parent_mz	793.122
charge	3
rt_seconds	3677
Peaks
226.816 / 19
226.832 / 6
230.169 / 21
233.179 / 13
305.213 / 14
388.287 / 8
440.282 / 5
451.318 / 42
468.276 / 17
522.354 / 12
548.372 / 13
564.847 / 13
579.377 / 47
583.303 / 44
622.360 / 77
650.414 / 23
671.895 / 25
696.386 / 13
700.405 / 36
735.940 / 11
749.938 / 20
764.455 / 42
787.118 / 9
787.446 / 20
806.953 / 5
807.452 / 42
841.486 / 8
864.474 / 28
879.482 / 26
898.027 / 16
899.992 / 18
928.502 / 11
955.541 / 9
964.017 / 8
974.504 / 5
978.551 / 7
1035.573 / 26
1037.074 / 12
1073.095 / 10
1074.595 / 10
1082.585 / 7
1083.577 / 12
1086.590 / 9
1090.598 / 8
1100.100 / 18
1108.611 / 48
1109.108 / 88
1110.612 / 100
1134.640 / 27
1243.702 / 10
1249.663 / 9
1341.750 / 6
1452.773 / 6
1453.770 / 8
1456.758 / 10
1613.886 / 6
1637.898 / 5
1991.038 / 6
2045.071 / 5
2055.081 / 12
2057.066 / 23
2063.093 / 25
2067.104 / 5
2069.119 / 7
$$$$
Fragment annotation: 305.213 cleaved tag, 440.282 a1, 451.318 y1, 468.276 b1, 522.354 y2, 564.847 b4++, 579.377 y3, 583.303 b2, 622.360 b5++, 650.414 y4, 671.895 b6++, 696.386 b3, 700.405 b7++, 749.938 b8++, 764.455 y5, 787.118 p-H2O+++, 787.446 p-NH3+++, 807.452 b9++, 841.486 y11++, 864.474 b10++, 879.482 y6, 898.027 y12++, 899.992 b11++, 928.502 b12++, 955.541 y13++, 964.017 b13++, 978.551 y7, 1035.573 y8, 1134.640 y9, 1249.663 y10, 1613.886 b9
Likeliest peptide: [+304.2071]-YDIK[+304.2071]DVGVDNAGAK[+304.2071]
Conf.: 99%
Elemental formula: C87[13C]21H176N20[15N]6O32
Theoretical neutral mass: 2376.3471 Da
Intensity explained: 56%
Cleavages seen: 13 of 13
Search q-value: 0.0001
Organism: Escherichia coli
Neutral mass: 2376.344 Da
Order taken from the database: none

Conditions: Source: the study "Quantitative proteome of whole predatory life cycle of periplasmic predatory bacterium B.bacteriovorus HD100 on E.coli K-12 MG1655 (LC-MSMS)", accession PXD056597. The sample comes from Bdellovibrio bacteriovorus HD100. Sample conditions: strain: HD100 and K-12 MG1655; material: cell pellet; genotype: wild type; medium: Ca/HEPES buffer. Proteins were proteolysed with trypsin. Data were collected on Orbitrap Fusion Lumos.